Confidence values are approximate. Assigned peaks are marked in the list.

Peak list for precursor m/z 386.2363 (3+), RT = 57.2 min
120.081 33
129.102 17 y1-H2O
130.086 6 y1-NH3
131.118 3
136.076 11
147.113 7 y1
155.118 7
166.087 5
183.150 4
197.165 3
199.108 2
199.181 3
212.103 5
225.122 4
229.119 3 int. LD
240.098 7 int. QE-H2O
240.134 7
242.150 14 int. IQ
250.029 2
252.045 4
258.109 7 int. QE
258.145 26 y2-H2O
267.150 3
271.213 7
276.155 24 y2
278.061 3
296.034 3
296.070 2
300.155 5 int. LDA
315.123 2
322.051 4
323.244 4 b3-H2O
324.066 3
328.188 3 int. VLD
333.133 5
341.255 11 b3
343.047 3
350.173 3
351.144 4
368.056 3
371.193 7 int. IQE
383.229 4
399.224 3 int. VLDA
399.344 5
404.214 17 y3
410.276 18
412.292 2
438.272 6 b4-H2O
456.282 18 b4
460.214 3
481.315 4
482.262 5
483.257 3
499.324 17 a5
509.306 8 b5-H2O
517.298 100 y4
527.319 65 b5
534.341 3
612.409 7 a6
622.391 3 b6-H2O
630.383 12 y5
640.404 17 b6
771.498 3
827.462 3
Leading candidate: KVLDAIIQEK, secure
Theoretical neutral mass: 1155.6863 Da; Error: +0.6 ppm; Share of listed intensity explained: 68%; Protein's organism: Homo sapiens; Observed mass: 1155.687 Da

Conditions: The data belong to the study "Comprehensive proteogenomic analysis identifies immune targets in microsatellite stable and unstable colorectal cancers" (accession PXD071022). The specimen is from Homo sapiens. Conditions of this sample: material: primary tumor tissue (colon); clinical group: gastrointestinal stromal tumor; extract: HLA class I peptides (W6/32 immunoprecipitation). Which protease was used? None; the peptides were measured undigested. Instrument = Orbitrap Ascend.